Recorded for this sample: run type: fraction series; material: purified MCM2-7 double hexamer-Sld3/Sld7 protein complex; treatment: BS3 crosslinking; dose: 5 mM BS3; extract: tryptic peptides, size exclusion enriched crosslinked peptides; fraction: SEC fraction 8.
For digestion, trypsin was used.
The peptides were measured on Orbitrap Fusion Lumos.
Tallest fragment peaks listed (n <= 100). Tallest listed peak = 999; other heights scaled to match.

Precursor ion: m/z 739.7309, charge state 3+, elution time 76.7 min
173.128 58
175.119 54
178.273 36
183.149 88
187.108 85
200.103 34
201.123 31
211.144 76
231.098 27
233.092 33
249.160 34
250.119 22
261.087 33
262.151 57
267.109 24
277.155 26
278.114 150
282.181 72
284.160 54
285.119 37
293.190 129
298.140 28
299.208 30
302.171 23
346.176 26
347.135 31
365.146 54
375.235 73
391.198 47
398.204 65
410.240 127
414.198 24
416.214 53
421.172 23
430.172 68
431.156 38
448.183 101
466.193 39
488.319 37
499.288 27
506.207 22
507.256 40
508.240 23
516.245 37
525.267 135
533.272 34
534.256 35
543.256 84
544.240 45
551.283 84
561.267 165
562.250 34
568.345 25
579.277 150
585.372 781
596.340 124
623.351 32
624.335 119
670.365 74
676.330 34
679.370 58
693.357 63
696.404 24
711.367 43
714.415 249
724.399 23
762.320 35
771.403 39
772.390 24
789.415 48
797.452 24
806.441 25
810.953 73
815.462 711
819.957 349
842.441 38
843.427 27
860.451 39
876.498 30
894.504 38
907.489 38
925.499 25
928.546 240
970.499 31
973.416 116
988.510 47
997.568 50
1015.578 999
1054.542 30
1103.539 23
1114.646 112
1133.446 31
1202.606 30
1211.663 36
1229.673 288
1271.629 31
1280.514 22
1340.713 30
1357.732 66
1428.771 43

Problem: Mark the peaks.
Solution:
- 1015.578: y9
- 585.372: y5
- 815.462: y7
- 819.957: y15^2+
- 1229.673: y11
- 714.415: y6
- 928.546: y8
- 561.267: b5-H2O
- 579.277: b5
- 278.114: b2
- 525.267: int PLAQN(+0.98)
- 293.190: y5^2+
- 410.240: int PLAQ
- 624.335: int PLAQN(+0.98)V
- 1114.646: y10
- 448.183: b4-H2O
- 183.149: int LP-CO
- 187.108: int VS
- 551.283: a5
- 211.144: int LP
- 670.365: y12-H2O^2+
- 375.235: y3
- 810.953: y15-H2O^2+
- 282.181: int PLA
- 1357.732: y12
- 173.128: int SL-CO
- 679.370: y12^2+
- 262.151: y2
- 175.119: y1
- 365.146: b3
- 284.160: int STL-H2O
- 416.214: int NSTL
- 997.568: y9-H2O
- 789.415: b7
- 988.510: b9
- 1428.771: y13
- 860.451: b8
- 466.193: b4
- 771.403: b7-H2O
- 842.441: b8-H2O
- 488.319: y4
- 1211.663: y11-H2O
- 200.103: int AQ
- 562.250: b5-NH3
- 676.330: b6
- 261.087: b2-NH3
- 347.135: b3-H2O
- 1271.629: b12-H2O
- 201.123: int SL
- 970.499: b9-H2O
- 876.498: y16^2+
- 1202.606: b11
- 1340.713: y12-NH3
- 231.098: int TE
- 843.427: b8-NH3
- 499.288: y9-H2O^2+
- 568.345: y5-NH3
- 696.404: y6-H2O
- 797.452: y7-H2O
- 414.198: int AQN(+0.98)V
- 772.390: b7-NH3
- 302.171: int STL
- 1103.539: b10
- 250.119: a2

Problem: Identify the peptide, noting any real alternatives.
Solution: YNSTLPLAQN(+0.98)VSLTEPILSR (high, 99%)

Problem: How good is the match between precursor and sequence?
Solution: Calculated m/z: 739.7302; error: +0.9 ppm.

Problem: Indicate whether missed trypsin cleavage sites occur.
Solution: None were missed.